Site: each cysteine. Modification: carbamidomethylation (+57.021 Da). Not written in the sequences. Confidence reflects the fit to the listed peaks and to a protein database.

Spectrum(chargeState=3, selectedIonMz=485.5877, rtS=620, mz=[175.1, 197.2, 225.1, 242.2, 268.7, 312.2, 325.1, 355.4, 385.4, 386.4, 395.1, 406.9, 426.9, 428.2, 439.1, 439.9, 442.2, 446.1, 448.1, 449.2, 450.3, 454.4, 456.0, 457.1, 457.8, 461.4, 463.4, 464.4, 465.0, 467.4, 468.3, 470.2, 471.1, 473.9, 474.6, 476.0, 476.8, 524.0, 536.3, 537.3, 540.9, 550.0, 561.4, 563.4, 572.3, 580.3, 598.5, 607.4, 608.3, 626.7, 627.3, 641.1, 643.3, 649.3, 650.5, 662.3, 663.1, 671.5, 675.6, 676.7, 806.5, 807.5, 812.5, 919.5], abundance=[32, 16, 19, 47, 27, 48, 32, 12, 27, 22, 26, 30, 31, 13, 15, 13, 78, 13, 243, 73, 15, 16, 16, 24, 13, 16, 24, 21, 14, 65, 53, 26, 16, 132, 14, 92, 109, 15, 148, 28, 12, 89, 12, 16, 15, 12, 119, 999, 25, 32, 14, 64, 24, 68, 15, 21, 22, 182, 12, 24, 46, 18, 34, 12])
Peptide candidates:
1. LKDNATYISHHR | 99%
Mods: none | Molecular formula: C63H99N21O19 | Calculated mass: 1453.7426 Da | Backbone bonds with an ion: 8 of 11 | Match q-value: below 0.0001 | Organism: Staphylococcus aureus | Observed mass: 1453.741 Da | Order taken from the database: N4-T6, S9-H10
Ions assigned: 607.4 = y10 2+ | 671.5 = y11 2+ | 536.3 = y4 | 598.5 = y10-H2O 2+ | 550.0 = y9 2+ | 649.3 = y5 | 641.1 = b11 2+ | 312.2 = y2 | 242.2 = b2 | 806.5 = b7 | 812.5 = y6 | 175.1 = y1 | 406.9 = y6 2+ | 537.3 = y4 isotope | 268.7 = y4 2+ | 643.3 = b6 | 807.5 = b7 isotope | 650.5 = y5 isotope | 919.5 = b8

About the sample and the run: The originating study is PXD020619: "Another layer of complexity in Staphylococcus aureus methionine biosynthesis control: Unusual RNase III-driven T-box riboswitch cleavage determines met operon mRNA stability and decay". The specimen is from Staphylococcus aureus subsp. aureus str. Newman. Sample details: strain: Newman; material: cells; medium: chemically defined medium without methionine; treatment: methionine addition after methionine deprivation; dose: 10 mM methionine; time: 240 min after methionine addition; method: Orbitrap Elite, label-free. For digestion, trypsin was used. The fragments were produced by CID. Fragments were measured at unit resolution, so match them within 0.5 m/z.